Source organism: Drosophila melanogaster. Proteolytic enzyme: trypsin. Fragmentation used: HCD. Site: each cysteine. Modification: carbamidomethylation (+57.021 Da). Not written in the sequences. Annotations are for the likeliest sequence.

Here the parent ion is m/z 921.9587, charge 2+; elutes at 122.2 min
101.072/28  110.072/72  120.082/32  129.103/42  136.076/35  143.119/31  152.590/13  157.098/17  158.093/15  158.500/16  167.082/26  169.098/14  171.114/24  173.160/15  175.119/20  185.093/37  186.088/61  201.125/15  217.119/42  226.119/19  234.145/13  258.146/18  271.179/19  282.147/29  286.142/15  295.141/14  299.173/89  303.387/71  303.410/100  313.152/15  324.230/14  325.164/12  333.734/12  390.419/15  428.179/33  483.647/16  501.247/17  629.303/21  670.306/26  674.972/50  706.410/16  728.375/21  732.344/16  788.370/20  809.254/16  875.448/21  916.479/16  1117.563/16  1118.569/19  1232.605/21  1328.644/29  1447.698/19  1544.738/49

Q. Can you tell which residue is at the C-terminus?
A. T (threonine).

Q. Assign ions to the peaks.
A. y2 +PT (217.119) | y4 +FH (501.247) | y5 +Q (629.303) | y6 +V (728.375) | y7 +F (875.448) | y9 +LE (1117.563) | y10 +D (1232.605) | y12 +SQ (1447.698) | y13 +P (1544.738) | b2 +QG (186.088) | b3 +L (299.173) | b3-NH3 (282.147) | a1 (101.072) | a2 (158.093) | a3 (271.179) | internal PSQ-H2O (295.141) | internal PSQ (313.152) | internal PSQD (428.179) | internal PSQDLE (670.306) | Imm-H (110.072) | Imm-F (120.082) | y9 isotope (1118.569)

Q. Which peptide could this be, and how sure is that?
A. QGLPSQDLEFVQFHPT
Match confidence: confident
Runners-up: nothing close

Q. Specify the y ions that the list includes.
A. y2, y4, y5, y6, y7, y9, y10, y12 and y13.

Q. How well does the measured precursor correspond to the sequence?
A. Referenced to the computed m/z of 921.9547, the error is +4.4 ppm.